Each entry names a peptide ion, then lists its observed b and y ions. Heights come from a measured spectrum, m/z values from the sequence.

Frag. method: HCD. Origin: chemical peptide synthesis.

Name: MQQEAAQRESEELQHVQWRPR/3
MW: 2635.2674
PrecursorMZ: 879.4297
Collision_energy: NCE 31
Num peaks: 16
175.1190 25 y1
260.1064 75 b2
272.1717 75 y2
388.1649 25 b3
489.7727 75 y7^2
610.3440 100 y9^2
674.8653 50 y10^2
742.4107 50 y5
841.4791 25 y6
847.4239 50 y13^2
898.4050 50 b15^2
978.5380 25 y7
1183.0587 25 b19^2
1189.0914 50 y19^2
1417.6012 50 b12
1658.7439 50 b14

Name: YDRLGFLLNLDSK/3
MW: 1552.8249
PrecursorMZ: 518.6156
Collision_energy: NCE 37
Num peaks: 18
147.1128 16 y1
234.1448 83 y2
279.0975 2 b2
349.1718 44 y3
435.1987 14 b3
462.2558 29 y4
475.2713 1 y8^2
548.2827 5 b4
576.2988 66 y5
605.3042 35 b5
638.3746 2 y11^2
689.3828 48 y6
695.8881 4 y12^2
752.3726 100 b6
802.4669 7 y7
865.4567 54 b7
978.5407 5 b8
1092.5836 3 b9

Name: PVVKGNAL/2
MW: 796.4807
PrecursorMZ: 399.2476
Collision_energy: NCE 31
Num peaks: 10
132.1019 96 y1
197.1284 95 b2
203.1390 25 y2
296.1969 24 b3
298.1818 8 b6^2
502.2984 73 y5
595.3562 22 b6
601.3668 100 y6
666.3933 29 b7
700.4352 63 y7

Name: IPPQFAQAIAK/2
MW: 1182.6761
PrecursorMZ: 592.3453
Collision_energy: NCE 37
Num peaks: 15
147.1128 27 y1
211.1441 22 b2
218.1499 38 y2
331.2340 7 y3
402.2711 10 y4
487.2769 53 y9^2
530.3297 9 y5
535.8033 100 y10^2
601.3668 15 y6
748.4352 33 y7
782.4196 2 b7
853.4567 21 b8
876.4938 16 y8
973.5466 65 y9
1070.5994 3 y10

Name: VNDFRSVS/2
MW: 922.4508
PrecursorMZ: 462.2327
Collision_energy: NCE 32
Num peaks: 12
106.0499 14 y1
205.1183 1 y2
214.1186 14 b2
329.1456 5 b3
360.1772 2 b6^2
448.2514 9 y4
595.3198 81 y5
632.3151 3 b5
710.3468 82 y6
719.3471 15 b6
818.4155 4 b7
824.3897 100 y7

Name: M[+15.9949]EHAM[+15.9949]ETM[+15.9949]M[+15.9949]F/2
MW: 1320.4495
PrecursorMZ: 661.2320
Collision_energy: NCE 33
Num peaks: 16
166.0863 15 y1
277.0853 8 b2
313.1216 100 y2
316.6120 5 b5^2
381.1333 8 b6^2
414.1442 38 b3
431.6571 43 b7^2
460.1570 20 y3
485.1813 34 b4
505.1748 28 b8^2
561.2047 7 y4
632.2167 39 b5
761.2593 47 b6
862.3069 51 b7
1009.3423 54 b8
1156.3778 5 b9